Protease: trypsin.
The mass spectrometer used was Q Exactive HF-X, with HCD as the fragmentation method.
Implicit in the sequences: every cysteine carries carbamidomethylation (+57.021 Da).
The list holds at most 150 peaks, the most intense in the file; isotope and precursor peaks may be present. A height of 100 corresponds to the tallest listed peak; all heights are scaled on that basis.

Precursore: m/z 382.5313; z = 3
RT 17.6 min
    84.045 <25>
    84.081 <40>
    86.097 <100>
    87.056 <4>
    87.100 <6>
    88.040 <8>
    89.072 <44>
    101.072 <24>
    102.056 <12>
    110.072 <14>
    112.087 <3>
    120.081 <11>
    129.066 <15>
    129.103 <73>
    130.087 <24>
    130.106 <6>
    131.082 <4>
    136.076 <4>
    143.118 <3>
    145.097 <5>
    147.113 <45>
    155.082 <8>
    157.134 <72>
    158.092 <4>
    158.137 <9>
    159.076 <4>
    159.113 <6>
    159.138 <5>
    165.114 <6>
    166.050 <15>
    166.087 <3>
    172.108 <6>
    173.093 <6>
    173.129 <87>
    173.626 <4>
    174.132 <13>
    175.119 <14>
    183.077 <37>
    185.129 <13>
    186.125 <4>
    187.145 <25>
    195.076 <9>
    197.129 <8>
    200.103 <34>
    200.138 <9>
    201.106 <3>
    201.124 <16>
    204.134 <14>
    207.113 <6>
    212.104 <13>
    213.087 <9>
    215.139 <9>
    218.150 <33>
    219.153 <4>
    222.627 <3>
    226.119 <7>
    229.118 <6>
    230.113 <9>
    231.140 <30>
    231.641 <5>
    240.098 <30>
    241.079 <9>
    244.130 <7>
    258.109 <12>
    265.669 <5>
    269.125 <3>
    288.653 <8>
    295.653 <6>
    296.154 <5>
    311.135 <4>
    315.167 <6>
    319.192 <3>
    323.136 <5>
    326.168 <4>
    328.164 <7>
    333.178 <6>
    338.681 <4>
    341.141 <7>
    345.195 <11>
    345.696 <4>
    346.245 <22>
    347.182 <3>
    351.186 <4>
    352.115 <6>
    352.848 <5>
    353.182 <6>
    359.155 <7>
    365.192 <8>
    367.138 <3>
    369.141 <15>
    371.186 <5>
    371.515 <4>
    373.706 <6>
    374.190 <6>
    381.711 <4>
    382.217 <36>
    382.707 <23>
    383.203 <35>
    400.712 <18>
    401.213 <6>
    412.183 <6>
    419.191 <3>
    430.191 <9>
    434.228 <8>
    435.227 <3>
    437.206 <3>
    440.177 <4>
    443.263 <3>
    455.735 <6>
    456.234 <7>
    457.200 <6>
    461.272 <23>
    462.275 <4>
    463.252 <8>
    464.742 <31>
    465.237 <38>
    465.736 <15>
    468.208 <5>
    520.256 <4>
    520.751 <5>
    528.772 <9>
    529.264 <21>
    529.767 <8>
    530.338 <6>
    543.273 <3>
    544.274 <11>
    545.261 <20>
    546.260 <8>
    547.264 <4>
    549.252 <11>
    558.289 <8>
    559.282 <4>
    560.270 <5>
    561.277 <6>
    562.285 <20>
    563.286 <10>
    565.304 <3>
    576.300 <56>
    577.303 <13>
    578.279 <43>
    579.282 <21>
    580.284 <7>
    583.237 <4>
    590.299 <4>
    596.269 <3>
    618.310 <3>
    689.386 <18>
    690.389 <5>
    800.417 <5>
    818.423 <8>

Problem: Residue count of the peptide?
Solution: The peptide is 10 residues long.

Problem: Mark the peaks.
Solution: 147.113 -> y1+ +K, 218.150 -> y2+ +A, 346.245 -> y3+ +K, 173.626 -> y3++, 461.272 -> y4+ +D, 231.140 -> y4++, 576.300 -> y5+ +D, 288.653 -> y5++, 689.386 -> y6+ +I, 345.195 -> y6++, 818.423 -> y7+ +E, 200.103 -> b2+ +AQ, 328.164 -> b3+ +Q, 457.200 -> b4+ +E, 129.103 -> y1-H2O+, 130.087 -> y1-NH3+, 200.138 -> y2-H2O+, 201.124 -> y2-NH3+, 165.114 -> y3-NH3++, 443.263 -> y4-H2O+, 222.627 -> y4-NH3++, 558.289 -> y5-H2O+, 800.417 -> y7-H2O+, 400.712 -> y7-H2O++, 464.742 -> y8-H2O++, 465.237 -> y8-NH3++, 528.772 -> y9-H2O++, 529.264 -> y9-NH3++, 183.077 -> b2-NH3+, 311.135 -> b3-NH3+, 440.177 -> b4-NH3+, 172.108 -> a2+, 315.167 -> internal-DKA, 359.155 -> internal-DDK, 430.191 -> internal-DDKA, 84.045 -> immonium E-H2O, 84.081 -> immonium K-NH3, 86.097 -> immonium L/I, 88.040 -> immonium D, 101.072 -> immonium Q, 102.056 -> immonium E, 87.100 -> immonium L/I isotope, 130.106 -> y1-H2O+ isotope, 201.106 -> b2+ isotope, 219.153 -> y2+ isotope, 231.641 -> y4++ isotope, 345.696 -> y6++ isotope, 401.213 -> y7-H2O++ isotope, 462.275 -> y4+ isotope, 465.736 -> y8-NH3++ isotope, 529.767 -> y9-NH3++ isotope, 577.303 -> y5+ isotope, 690.389 -> y6+ isotope

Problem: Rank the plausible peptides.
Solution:
1. AQQEIDDKAK (0.99)

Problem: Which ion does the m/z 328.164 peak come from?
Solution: m/z 328.164 represents b3+, namely the first 3 residues (AQQ), charge 1+.